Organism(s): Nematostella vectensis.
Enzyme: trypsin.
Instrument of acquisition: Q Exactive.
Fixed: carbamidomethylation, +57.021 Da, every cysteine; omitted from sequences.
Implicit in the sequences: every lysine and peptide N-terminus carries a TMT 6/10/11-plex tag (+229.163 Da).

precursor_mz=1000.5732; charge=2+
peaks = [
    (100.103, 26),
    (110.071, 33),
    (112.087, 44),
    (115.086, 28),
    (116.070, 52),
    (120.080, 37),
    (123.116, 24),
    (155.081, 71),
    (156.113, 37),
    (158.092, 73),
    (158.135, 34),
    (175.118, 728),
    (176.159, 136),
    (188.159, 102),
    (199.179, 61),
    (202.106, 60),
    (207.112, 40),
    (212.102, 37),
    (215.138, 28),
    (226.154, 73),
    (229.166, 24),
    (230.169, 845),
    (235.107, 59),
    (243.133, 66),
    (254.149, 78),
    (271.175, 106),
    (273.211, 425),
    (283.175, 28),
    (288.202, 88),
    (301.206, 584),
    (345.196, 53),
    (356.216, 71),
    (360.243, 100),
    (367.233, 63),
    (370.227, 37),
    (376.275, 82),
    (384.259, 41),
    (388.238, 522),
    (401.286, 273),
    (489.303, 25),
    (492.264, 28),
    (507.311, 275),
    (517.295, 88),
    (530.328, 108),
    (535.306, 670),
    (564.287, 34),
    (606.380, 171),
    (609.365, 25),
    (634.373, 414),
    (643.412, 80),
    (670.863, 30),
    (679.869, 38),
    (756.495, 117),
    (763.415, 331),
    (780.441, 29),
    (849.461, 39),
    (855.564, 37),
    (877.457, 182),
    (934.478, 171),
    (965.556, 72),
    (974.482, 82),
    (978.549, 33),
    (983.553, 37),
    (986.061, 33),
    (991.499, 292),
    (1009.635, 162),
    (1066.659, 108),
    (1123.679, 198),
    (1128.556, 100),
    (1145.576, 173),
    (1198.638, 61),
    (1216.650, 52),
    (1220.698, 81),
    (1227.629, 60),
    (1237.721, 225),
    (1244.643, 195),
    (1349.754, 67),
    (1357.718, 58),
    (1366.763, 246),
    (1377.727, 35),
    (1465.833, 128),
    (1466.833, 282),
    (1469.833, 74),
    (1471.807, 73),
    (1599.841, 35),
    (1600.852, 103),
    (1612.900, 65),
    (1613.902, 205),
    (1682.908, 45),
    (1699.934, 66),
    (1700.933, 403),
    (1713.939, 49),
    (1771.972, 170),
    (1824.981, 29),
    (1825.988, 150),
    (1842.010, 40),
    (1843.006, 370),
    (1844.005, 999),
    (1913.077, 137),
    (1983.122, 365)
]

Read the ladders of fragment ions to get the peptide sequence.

Converting the precursor at m/z 1000.5732 (2+) to neutral mass gives 1999.132 Da.

y ions read from the C-terminal end; the starting point is water plus a proton (19.018):
y1 175.118: +156.100 = R
y2 288.202: +113.084 = L/I
y3 401.286: +113.084 = L/I
y4 530.328: +129.042 = E
y5 643.412: +113.084 = L/I
y6 756.495: +113.083 = L/I
y7 855.564: +99.069 = V
y9 1009.635: +154.071 = a gap (could be G + P, in either order)
y10 1066.659: +57.024 = G
y11 1123.679: +57.020 = G
y12 1237.721: +114.042 = N
y13 1366.763: +129.042 = E
y14 1465.833: +99.070 = V
y15 1612.900: +147.067 = F
y16 1699.934: +87.034 = S
Between the last y ion and the whole peptide (MH+): 300.21 = A with the terminal +229.16

Beginning at a proton (1.007), read the b ions from the N-terminus:
b1 301.206: +300.199 = A with the terminal +229.16
b2 388.238: +87.032 = S
b3 535.306: +147.068 = F
b4 634.373: +99.067 = V
b5 763.415: +129.042 = E
b6 877.457: +114.042 = N
b7 934.478: +57.021 = G
b8 991.499: +57.021 = G
b10 1145.576: +154.077 = a gap (could be G + P, in either order)
b11 1244.643: +99.067 = V
b12 1357.718: +113.075 = L/I
b14 1599.841: +242.123 = a gap (could be E + L/I, in either order)
The whole peptide (MH+ - H2O) lies 382.29 above the last b ion, matching a gap, not read here

Partial sequence: ASFVENGG<154.077>VLLELLR. Read L as L or I.

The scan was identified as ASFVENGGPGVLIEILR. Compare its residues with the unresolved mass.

- PG: calculated 154.074, observed 154.077
The peptide's calculated mass is 1999.131 Da.

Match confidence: 99%
Peak identities:
230.169: whole tag
175.118: y1
535.306: b3
301.206: b1
388.238: b2
273.211: a1
634.373: b4
763.415: b5
991.499: b8
507.311: a3
401.286: y3
1366.763: y13
1237.721: y12
1123.679: y11
1244.643: b11
877.457: b6
1145.576: b10
606.380: a4
934.478: b7
1009.635: y9
1465.833: y14
756.495: y6
530.328: y4
1066.659: y10
271.175: y2-NH3
360.243: a2
1128.556: b10-NH3
288.202: y2
517.295: b3-H2O
974.482: b8-NH3
1220.698: y12-NH3
643.412: y5
254.149: internal PGV
158.092: y1-NH3
356.216: internal LIE
155.081: internal GP
243.133: internal IE
1699.934: y16
1612.900: y15
367.233: internal PGVL
235.107: internal SF
1357.718: b12
1216.650: a11
1682.908: y16-NH3
112.087: Imm-R-NH3
384.259: y3-NH3
207.112: internal SF-CO
849.461: a6
370.227: b2-H2O
212.102: internal GGP
120.080: Imm-F
855.564: y7
1599.841: b14
215.138: internal IE-CO